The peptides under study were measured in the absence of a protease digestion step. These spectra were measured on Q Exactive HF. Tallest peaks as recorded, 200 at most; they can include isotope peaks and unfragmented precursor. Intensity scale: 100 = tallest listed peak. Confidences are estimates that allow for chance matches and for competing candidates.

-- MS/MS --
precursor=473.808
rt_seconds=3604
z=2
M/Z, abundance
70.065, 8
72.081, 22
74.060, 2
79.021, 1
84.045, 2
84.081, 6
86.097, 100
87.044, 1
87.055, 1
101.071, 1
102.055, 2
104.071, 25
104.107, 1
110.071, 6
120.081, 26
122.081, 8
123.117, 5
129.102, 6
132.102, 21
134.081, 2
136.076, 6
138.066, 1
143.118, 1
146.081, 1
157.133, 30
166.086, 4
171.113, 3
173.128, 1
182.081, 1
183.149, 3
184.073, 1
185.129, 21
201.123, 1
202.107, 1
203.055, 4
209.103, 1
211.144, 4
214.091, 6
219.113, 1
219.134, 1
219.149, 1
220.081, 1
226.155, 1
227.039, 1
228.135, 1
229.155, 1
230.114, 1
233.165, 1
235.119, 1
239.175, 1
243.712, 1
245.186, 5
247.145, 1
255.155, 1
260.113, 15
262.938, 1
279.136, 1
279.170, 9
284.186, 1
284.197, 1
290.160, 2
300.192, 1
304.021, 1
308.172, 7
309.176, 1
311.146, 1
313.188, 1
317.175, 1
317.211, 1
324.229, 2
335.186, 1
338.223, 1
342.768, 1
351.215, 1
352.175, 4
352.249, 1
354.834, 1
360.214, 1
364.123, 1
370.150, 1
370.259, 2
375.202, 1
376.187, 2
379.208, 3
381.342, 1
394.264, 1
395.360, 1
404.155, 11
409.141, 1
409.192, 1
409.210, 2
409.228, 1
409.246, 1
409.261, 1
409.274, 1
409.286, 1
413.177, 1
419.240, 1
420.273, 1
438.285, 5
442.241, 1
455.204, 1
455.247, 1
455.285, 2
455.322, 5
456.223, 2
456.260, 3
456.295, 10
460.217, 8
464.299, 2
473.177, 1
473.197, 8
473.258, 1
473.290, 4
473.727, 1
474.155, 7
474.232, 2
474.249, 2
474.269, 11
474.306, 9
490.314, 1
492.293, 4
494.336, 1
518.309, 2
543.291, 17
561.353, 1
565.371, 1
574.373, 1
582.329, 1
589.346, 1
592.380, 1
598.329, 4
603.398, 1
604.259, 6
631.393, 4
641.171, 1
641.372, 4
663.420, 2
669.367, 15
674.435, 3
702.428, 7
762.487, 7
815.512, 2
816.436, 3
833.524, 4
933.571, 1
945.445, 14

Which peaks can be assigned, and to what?
132.102	y1 +L
245.186	y2 +L
455.322	y4 +PL
592.380	y5 +H
663.420	y6 +A
762.487	y7 +V
833.524	y8 +A
185.129	b2 +LA
284.197	b3 +V
492.293	b5 +AH
589.346	b6 +P
702.428	b7 +L
815.512	b8 +L
157.133	a2
464.299	a5
561.353	a6
674.435	a7
143.118	internal-AV-CO
171.113	internal-AV
183.149	internal-PL-CO
209.103	internal-AH
211.144	internal-PL
235.119	internal-HP
308.172	internal-VAH
324.229	internal-PLL
379.208	internal-AVAH
419.240	internal-AHPL
70.065	imm P
72.081	imm V
86.097	imm L/I
110.071	imm H
309.176	internal-VAH+i

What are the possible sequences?
- LAVAHPLLL	99%

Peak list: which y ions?
y1, y2, y4, y5, y6, y7 and y8.